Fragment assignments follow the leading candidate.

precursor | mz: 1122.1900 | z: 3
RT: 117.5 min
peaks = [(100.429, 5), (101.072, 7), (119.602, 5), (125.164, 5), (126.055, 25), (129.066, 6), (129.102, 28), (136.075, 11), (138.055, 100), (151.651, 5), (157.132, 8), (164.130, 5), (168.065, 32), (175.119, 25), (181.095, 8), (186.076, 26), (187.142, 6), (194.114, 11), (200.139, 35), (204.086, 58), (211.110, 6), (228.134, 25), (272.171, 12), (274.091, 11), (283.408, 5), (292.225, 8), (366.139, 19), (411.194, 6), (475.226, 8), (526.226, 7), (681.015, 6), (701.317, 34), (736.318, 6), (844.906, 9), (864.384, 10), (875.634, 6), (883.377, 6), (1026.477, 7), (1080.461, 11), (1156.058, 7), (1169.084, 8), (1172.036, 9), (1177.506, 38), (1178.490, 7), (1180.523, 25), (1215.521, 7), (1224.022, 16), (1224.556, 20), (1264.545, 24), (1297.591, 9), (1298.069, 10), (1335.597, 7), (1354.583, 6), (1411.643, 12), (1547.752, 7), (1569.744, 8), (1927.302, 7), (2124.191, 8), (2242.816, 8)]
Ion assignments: 175.119 -> y1 +R, 181.095 -> y3++ +GE, 475.226 -> y4 +N, 701.317 -> y6 +PE, 864.384 -> y7 +Y, 1080.461 -> y9 +SE, 1177.506 -> y10 +P, 1264.545 -> y11 +S, 1297.591 -> y23++, 228.134 -> b2 +NL, 1172.036 -> y21-NH3++, 211.110 -> b2-NH3, 526.226 -> b5-NH3, 200.139 -> a2, 136.075 -> immonium Y
Putative IDs:
* NLNNSNLFSPVNRDSENLASPSEYPENGER picked at isotope +1 (confidence 0.75)
* NLNNSN[Deamidated]LFSPVNRDSENLASPSEYPENGER (confidence 0.05)
* other (confidence 0.20)

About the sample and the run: Sample organism: Homo sapiens. Sample details: material: peripheral blood mononuclear cells; treatment: untreated control; extract: nuclear proteins; method: Q Exactive LC-MS/MS. The protease used was trypsin. Fragmentation = HCD.